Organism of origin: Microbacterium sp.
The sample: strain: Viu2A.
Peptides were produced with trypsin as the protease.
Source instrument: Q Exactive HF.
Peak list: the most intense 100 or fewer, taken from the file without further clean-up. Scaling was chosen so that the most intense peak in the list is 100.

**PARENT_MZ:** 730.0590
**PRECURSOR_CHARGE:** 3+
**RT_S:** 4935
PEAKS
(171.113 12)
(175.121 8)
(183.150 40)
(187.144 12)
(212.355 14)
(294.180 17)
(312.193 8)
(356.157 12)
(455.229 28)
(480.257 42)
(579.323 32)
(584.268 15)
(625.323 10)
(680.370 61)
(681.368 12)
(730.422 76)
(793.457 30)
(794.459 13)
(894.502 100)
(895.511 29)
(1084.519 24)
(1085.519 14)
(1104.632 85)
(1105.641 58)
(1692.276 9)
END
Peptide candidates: {"VAPSGNVETTQPITLTVYAAR": "very likely, 90%"}
PTMs: none
Formula: C96H158N26O32
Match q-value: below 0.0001
Observed mass: 2187.155 Da
Peak assignments:
m/z 171.11: b2
m/z 175.12: y1
m/z 294.18: internal PIT-H2O
m/z 312.19: internal PIT
m/z 356.16: internal PSGN
m/z 480.26: y4
m/z 579.32: y5
m/z 584.27: internal PSGNVE
m/z 625.32: b7
m/z 680.37: y6
m/z 681.37: y6 iso1
m/z 793.46: y7
m/z 794.46: y7 iso1
m/z 894.50: y8
m/z 895.51: y8 iso1
m/z 1084.52: b11
m/z 1085.52: b11 iso1
m/z 1104.63: y10
m/z 1105.64: y10 iso1